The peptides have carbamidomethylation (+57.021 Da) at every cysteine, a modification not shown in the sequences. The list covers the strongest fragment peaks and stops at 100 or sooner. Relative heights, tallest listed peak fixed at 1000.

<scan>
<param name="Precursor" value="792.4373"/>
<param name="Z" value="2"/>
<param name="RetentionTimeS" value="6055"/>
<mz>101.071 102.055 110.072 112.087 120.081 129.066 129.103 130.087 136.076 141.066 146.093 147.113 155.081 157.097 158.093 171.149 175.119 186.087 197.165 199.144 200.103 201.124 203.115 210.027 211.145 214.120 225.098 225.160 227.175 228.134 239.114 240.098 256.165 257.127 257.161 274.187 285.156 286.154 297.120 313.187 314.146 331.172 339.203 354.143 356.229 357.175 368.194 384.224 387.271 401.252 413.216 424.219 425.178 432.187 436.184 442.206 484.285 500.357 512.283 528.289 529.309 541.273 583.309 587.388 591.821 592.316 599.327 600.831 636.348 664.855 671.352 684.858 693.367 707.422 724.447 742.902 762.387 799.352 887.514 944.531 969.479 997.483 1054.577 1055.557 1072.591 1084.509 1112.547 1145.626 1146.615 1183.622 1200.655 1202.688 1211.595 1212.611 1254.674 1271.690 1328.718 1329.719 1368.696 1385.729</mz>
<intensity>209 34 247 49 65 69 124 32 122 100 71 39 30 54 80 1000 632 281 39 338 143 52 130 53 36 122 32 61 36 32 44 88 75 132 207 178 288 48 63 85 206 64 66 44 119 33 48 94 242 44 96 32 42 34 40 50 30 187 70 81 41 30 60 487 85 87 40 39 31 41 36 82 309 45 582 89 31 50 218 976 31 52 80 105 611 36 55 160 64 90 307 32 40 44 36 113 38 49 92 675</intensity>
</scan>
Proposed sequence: VVGGAQQGYHSLLVR (prob. 99%)
Calculated mass: 1582.8580 Da | Backbone bonds with an ion: 14 of 14 | Organism: Bordetella bronchiseptica | Neutral mass: 1582.860 Da | Order not fixed by the main ion series: none
Peaks accounted for: 175.119 = y1, 274.187 = y2, 387.271 = y3, 500.357 = y4, 587.388 = y5, 724.447 = y6, 887.514 = y7, 944.531 = y8, 1072.591 = y9, 1200.655 = y10, 600.831 = y10 2+, 1271.690 = y11, 636.348 = y11 2+, 1328.718 = y12, 664.855 = y12 2+, 1385.729 = y13, 693.367 = y13 2+, 742.902 = y14 2+, 199.144 = b2, 256.165 = b3, 313.187 = b4, 384.224 = b5, 512.283 = b6, 997.483 = b10, 1084.509 = b11, 158.093 = y1-NH3, 257.161 = y2-NH3, 707.422 = y6-NH3, 1054.577 = y9-H2O, 1055.557 = y9-NH3, 528.289 = y9-NH3 2+, 1183.622 = y10-NH3, 591.821 = y10-H2O 2+, 592.316 = y10-NH3 2+, 1368.696 = y13-NH3, 684.858 = y13-NH3 2+, 171.149 = a2, 356.229 = a5, 484.285 = a6, 129.066 = internal-GA, 129.103 = internal-VG-CO, 157.097 = internal-VG, 186.087 = internal-QG, 200.103 = internal-AQ, 201.124 = internal-SL, 214.120 = internal-VGG, 225.098 = internal-HS, 227.175 = internal-LL, 257.127 = internal-QQ, 285.156 = internal-VGGA, 314.146 = internal-QQG, 101.071 = imm Q, 110.072 = imm H, 112.087 = imm R-NH3, 136.076 = imm Y, 1329.719 = y12 iso1

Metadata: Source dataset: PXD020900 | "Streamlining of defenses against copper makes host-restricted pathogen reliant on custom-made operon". Origin (species): Bordetella bronchiseptica. Sample conditions: material: cells; medium: Stainer-Scholte medium. Protein digestion was performed with trypsin. Source instrument: Q Exactive.